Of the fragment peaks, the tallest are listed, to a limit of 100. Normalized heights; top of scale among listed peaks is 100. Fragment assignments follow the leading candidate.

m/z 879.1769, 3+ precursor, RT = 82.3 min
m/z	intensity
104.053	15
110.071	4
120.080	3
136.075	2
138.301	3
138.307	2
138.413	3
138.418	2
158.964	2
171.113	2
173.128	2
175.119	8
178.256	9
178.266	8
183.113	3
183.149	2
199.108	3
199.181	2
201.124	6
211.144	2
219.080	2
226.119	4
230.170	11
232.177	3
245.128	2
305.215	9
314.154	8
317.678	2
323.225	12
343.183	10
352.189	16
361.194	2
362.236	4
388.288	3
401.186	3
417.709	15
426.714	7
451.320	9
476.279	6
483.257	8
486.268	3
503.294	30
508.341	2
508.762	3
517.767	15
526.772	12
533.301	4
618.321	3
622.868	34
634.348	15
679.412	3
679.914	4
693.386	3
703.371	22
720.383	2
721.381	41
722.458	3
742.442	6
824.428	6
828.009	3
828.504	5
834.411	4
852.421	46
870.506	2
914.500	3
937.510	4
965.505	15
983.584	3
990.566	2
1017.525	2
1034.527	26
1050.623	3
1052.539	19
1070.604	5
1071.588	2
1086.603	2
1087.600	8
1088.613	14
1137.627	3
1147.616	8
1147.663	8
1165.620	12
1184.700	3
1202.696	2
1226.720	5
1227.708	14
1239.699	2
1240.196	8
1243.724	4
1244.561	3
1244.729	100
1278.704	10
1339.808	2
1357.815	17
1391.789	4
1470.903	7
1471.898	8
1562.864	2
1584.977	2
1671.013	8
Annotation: 175.119 y1; 503.294 y4; 618.321 y5; 1050.623 y6; 1244.729 y8; 622.868 y8++; 1357.815 y9; 679.412 y9++; 1470.903 y10; 1671.013 y12; 362.236 b1; 476.279 b2; 533.301 b3; 634.348 b4; 721.381 b5; 852.421 b6; 965.505 b7; 1052.539 b8; 1165.620 b9; 1278.704 b10; 1391.789 b11; 486.268 y4-NH3; 1226.720 y8-H2O; 1227.708 y8-NH3; 1339.808 y9-H2O; 703.371 b5-H2O; 834.411 b6-H2O; 1034.527 b8-H2O; 1147.616 b9-H2O; 693.386 a5; 824.428 a6; 937.510 a7; 1137.627 a9; 173.128 int IS-CO; 183.113 int IS-H2O; 183.149 int IP-CO; 201.124 int IS; 211.144 int IP; 219.080 int SM; 742.442 int PPK(tmtpro)D; 870.506 int PPK(tmtpro)DQ; 983.584 int PPK(tmtpro)DQI; 104.053 imm. M; 305.215 tag ion; 679.914 y9++ isotope; 1471.898 y10 isotope
Hits: {"(tmtpro)-GNGTSMISLIIPPK(tmtpro)DQISR": "99%"}
Precursor error: +2.5 ppm; From protein: Eukaryotic peptide chain release factor subunit 1 (Etf1, Q8BWY3); Position in protein: 29-47; Protein's organism: Mus musculus; Precursor neutral mass: 2634.509 Da

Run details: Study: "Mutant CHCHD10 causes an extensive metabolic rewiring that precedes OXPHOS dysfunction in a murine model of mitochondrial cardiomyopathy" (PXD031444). This one is from Mus musculus. Recorded for this sample: material: heart. Digestion of the proteins employed trypsin. How were the spectra acquired? On Orbitrap Fusion Lumos, using HCD.